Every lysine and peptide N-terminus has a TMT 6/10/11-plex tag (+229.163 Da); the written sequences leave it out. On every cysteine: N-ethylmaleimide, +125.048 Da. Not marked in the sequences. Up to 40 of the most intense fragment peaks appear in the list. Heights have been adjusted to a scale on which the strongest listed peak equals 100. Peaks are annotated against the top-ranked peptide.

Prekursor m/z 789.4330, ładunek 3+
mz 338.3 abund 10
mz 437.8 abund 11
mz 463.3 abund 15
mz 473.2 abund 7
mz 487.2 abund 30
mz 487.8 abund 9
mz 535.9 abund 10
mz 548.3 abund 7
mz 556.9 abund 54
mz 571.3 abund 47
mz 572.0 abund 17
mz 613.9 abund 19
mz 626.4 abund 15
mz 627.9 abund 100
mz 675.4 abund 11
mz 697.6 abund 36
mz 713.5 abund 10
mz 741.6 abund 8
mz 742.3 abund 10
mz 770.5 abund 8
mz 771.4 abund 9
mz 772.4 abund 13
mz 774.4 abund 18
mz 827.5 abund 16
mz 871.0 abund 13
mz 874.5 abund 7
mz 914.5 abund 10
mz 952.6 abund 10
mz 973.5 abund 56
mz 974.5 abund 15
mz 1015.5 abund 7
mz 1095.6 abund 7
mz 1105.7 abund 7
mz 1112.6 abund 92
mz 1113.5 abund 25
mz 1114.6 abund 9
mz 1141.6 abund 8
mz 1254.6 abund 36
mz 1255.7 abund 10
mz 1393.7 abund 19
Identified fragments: 463.3 [y2], 626.4 [y3], 713.5 [y4], 827.5 [y5], 914.5 [y6], 1015.5 [y7], 1112.6 [y8], 556.9 [y8^2], 1393.7 [y11], 697.6 [y11^2], 473.2 [b2], 675.4 [b4], 338.3 [b4^2], 874.5 [b6], 437.8 [b6^2], 973.5 [b7], 487.2 [b7^2], 535.9 [b8^2], 1141.6 [b9], 571.3 [b9^2], 1254.6 [b10], 627.9 [b10^2], 770.5 [b13^2], 871.0 [b15^2], 952.6 [b16^2], 1095.6 [y8-NH3], 974.5 [b7 M+1], 1113.5 [y8 M+1], 1255.7 [b10 M+1]
Best match: RSSDQAVPAIPTSNSYSK - very high, 99%
Calculated mass: 2365.2643 Da | Precursor error: +5.4 ppm | Explained intensity: 85% | Backbone bonds with an ion: 13 of 17 | Protein's organism: Mus musculus | Neutral mass: 2365.277 Da

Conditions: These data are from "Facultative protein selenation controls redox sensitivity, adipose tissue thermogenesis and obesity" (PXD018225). The sample was taken from Mus musculus. Proteins were cut into peptides with trypsin. Mass spectrometer LTQ Orbitrap Velos, fragmentation CID. Fragment masses are of low resolution, good to about 0.5 m/z.